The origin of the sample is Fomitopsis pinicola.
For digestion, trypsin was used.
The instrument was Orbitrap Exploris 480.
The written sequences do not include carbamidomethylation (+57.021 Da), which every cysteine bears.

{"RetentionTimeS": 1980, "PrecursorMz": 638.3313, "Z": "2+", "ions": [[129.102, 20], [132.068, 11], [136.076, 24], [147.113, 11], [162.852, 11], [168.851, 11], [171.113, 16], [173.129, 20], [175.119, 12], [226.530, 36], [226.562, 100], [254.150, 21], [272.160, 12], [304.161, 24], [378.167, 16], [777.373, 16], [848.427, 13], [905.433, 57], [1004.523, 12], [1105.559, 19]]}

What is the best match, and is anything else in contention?
* AVTVGASTLGDER	0.99

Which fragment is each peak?
171.113 [b2] | 175.119 [y1] | 254.150 [b3-H2O] | 272.160 [b3] | 304.161 [y2] | 777.373 [y7] | 905.433 [y9]

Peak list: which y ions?
y1, y2, y7 and y9.